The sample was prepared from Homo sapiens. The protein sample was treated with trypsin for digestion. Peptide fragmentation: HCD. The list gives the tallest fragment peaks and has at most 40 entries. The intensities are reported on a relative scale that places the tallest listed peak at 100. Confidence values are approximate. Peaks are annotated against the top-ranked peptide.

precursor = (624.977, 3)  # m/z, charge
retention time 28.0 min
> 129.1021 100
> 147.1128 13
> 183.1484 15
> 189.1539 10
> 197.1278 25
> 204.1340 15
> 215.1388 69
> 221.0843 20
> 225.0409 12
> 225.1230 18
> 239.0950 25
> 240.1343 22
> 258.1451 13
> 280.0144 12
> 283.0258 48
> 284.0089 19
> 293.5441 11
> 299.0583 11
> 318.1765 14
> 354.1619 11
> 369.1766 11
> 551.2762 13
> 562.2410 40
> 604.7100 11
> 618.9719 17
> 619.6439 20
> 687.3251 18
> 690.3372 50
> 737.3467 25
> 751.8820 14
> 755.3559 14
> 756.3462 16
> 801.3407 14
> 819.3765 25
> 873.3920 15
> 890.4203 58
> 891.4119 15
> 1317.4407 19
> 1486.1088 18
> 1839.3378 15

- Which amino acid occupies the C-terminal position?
  K (lysine).

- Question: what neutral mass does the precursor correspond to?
  With 1.00728 as the proton mass, (m/z − 1.00728) × 3 = 1871.909 Da.

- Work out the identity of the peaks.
  147.11 (y1+ +K), 204.13 (y2+ +G), 318.18 (y3+ +N), 562.24 (y5+ +DE), 690.34 (y6+ +K), 819.38 (y7+ +E), 890.42 (y8+ +A), 687.33 (y13++), 129.10 (y1-H2O+), 873.39 (y8-NH3+), 225.12 (b2-H2O+), 354.16 (b3-H2O+), 755.36 (b7-H2O+), 756.35 (b7-NH3+), 215.14 (a2+), 618.97 (precursor-H2O+++), 240.13 (internal EK-H2O), 258.15 (internal EK)

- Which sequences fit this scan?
  ELEKEGSPLAEKDENGK
Certainty: 0.99

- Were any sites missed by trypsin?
  Yes, 2: after K4 and K12.

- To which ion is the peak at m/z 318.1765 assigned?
  The identity of the m/z 318.1765 peak is y3+: the last 3 residues (NGK), charge 1+.

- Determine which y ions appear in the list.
  y1, y2, y3, y5, y6, y7, y8 and y13.

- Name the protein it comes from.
  Polyglutamylase complex subunit TTLL1 (TTLL1, O95922), residues 87 to 103.